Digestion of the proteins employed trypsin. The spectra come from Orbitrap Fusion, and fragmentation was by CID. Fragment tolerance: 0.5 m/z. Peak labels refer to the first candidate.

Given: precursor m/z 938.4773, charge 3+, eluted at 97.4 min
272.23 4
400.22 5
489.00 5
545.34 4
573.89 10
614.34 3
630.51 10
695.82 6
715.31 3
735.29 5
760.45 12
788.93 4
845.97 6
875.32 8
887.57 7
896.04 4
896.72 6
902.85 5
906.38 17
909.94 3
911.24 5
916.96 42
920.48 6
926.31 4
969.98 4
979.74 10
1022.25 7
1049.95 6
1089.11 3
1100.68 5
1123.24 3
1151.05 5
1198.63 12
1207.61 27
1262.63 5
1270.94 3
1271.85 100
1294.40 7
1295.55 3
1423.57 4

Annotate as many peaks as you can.
y2 (272.23), y3 (400.22), y5 (614.34), y6 (715.31), y7 (875.32), y8 (1022.25), y9 (1123.24), y11 (1294.40), y12 (1423.57), b8++ (545.34), b9++ (573.89), b10++ (630.51), b11++ (695.82), b12++ (760.45), b13++ (788.93), b14++ (845.97), b16++ (969.98), b17++ (1049.95), b18++ (1100.68), b20++ (1207.61), b21++ (1271.85), b20-H2O++ (1198.63), b21-H2O++ (1262.63), y11 iso1 (1295.55)

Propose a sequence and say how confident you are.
{"[TMT6plex]-HQPANAQIGLMEGNTFC[Carbamidomethyl]TTLQPR": 0.99}

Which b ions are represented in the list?
b8, b9, b10, b11, b12, b13, b14, b16, b17, b18, b20 and b21.

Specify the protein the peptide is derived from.
Transformation/transcription domain-associated protein (TRRAP, Q9Y4A5), residues 1299 to 1321.

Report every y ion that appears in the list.
y2, y3, y5, y6, y7, y8, y9, y11 and y12.

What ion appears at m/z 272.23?
The signal at m/z 272.23 corresponds to y2, namely the last 2 residues (PR), charge 1+.